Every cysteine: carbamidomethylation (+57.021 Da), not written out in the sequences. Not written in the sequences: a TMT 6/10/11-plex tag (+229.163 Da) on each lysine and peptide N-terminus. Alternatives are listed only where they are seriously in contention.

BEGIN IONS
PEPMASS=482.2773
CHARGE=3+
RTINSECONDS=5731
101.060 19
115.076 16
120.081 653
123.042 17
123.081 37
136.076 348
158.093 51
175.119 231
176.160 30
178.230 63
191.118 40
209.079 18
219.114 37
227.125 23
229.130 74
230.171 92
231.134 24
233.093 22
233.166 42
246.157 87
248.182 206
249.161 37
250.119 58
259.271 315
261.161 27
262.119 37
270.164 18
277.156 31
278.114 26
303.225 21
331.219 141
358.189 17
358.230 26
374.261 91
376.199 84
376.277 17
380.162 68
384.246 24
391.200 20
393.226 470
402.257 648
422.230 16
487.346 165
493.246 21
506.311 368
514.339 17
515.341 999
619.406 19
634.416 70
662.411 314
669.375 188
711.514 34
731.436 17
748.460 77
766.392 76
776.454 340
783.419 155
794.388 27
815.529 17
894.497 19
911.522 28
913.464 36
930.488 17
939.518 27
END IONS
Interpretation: TALFNYLFAR, 99%
Molecular formula: C67[13C]4H106N15[15N]O16
Monoisotopic mass: 1443.8077 Da
Bonds covered: 9 of 9
Organism: Bacillus subtilis
Neutral mass: 1443.810 Da
Stretches of unproven order: none
Identified fragments:
  175.119 y1
  246.157 y2
  393.226 y3
  506.311 y4
  669.375 y5
  783.419 y6
  930.488 y7
  331.219 b1
  402.257 b2
  515.341 b3
  662.411 b4
  776.454 b5
  939.518 b6
  158.093 y1-NH3
  229.130 y2-NH3
  376.199 y3-NH3
  766.392 y6-NH3
  913.464 y7-NH3
  384.246 b2-H2O
  303.225 a1
  374.261 a2
  487.346 a3
  634.416 a4
  748.460 a5
  911.522 a6
  191.118 internal-FA-CO
  219.114 internal-FA
  233.166 internal-LF-CO
  249.161 internal-YL-CO
  250.119 internal-NY-CO
  261.161 internal-LF
  262.119 internal-FN
  277.156 internal-YL
  278.114 internal-NY
  391.200 internal-NYL
  120.081 immonium F
  136.076 immonium Y
  230.171 intact tag

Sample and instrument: Sample from Bacillus subtilis PY79. The digest was prepared with trypsin. MS instrument: Orbitrap Fusion.